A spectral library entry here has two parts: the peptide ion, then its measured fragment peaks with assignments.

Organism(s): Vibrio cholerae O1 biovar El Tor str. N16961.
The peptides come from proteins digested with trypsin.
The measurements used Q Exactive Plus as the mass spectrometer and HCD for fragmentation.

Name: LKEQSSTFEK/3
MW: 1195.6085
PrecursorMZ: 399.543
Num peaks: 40
101.071 7 imm. Q
102.055 22 imm. E
110.071 23
120.080 43 imm. F
129.065 12
129.102 100 y1-H2O
130.086 24 y1-NH3
136.075 46
147.112 39 y1
173.128 8
175.118 32
185.164 9
187.143 8
214.052 7
221.128 10
228.133 6
240.097 8
240.134 16
242.185 7 b2
249.090 7
249.122 13
258.108 6
258.143 28 y2-H2O
265.115 8
272.170 45
276.154 16 y2
277.117 7
303.211 7
417.254 16
423.222 34 y3
524.268 35 y4
533.755 9 y9-NH3²⁺
542.264 11 y9²⁺
558.253 8
585.334 7
611.297 17 y5
698.335 12 y6
711.290 9
774.409 9
955.428 8 y8
Conf.: 99%

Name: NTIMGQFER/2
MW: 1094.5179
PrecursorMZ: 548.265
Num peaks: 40
101.071 5 imm. Q
102.055 4 imm. E
120.080 9 imm. F
129.065 8
129.102 10
130.064 5
130.086 5
136.075 13
143.081 13
147.076 6
147.112 8
169.133 4
171.076 12
175.118 21 y1
185.165 4
187.143 8
188.102 18 a2
198.087 20 b2-H2O
201.122 5
207.112 4
216.097 23 b2
217.136 4
235.106 4
237.122 6
244.093 4
283.175 8
284.157 5
311.170 13 b3-H2O
329.180 7 b3
451.227 5 y3
611.359 7
636.307 53 y5
649.373 4
739.416 5
762.467 5
767.347 100 y6
794.415 4
880.431 46 y7
920.528 4
991.462 7
Conf.: 99%

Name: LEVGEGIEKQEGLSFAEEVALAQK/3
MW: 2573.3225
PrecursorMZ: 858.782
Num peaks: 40
102.055 6 imm. E
120.080 29 imm. F
129.101 23 y1-H2O
147.112 7 y1
201.123 6 int LS
207.111 13
215.138 47 a2
240.133 15
243.132 100 b2
258.143 18 y2-NH3
275.169 15 y2
300.154 6 int EGI
311.124 6
342.202 9 b3
346.206 28 y3
429.198 6 int EGIE
459.291 26 y4
530.326 40 y5
556.308 6
629.395 19 y6
685.351 7
698.366 6 b7
742.372 6
758.434 24 y7
827.412 7 b8
871.413 6
887.476 49 y8
900.428 6 b17-NH3²⁺
927.447 7
928.454 13
958.518 56 y9
959.509 28
1105.587 25 y10
1106.575 15
1117.069 11 y21²⁺
1166.599 12 y22²⁺
1192.615 40 y11
1269.609 6 b12
1362.705 16 y13
1382.688 6
Conf.: 99%